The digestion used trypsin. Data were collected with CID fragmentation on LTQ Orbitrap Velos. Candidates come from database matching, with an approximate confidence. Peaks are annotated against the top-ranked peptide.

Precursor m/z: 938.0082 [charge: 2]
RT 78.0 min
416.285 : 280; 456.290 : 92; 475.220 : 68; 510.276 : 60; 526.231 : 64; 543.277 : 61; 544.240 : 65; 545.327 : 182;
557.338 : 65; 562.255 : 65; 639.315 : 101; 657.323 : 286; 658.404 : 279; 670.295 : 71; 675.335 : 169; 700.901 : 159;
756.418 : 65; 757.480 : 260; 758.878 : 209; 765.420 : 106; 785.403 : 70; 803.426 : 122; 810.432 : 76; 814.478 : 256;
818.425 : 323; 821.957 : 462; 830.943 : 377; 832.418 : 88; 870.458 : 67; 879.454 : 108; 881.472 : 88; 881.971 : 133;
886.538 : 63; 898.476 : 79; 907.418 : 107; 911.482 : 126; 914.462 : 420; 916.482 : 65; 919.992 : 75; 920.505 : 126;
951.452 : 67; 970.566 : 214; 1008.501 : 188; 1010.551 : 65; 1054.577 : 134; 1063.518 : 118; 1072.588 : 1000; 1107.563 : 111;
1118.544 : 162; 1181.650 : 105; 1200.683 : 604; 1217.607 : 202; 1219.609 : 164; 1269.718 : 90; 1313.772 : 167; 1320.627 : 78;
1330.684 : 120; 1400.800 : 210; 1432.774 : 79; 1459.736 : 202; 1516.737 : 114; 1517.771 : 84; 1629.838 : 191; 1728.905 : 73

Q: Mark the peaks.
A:
416.285  y4
545.327  y5
658.404  y6
757.480  y7
886.538  y8
1072.588  y10
1200.683  y11
1313.772  y12
1400.800  y13
700.901  y13^2
765.420  y14^2
830.943  y15^2
881.472  y16^2
475.220  b4
562.255  b5
675.335  b6
803.426  b7
1118.544  b10
1217.607  b11
1330.684  b12
1459.736  b13
1516.737  b14
758.878  b14^2
1629.838  b15
1728.905  b16
1054.577  y10-H2O
756.418  y14-H2O^2
544.240  b5-H2O
657.323  b6-H2O
914.462  b8-H2O
881.971  y16^2 13C

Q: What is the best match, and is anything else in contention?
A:
1. LTMESLKEGEVLEGIVK, 99%

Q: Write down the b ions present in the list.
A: b4, b5, b6, b7, b10, b11, b12, b13, b14, b15 and b16.

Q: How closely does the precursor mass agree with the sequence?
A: The calculated m/z comes out at 938.0108, for an error of -2.8 ppm.

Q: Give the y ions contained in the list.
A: y4, y5, y6, y7, y8, y10, y11, y12, y13, y14, y15 and y16.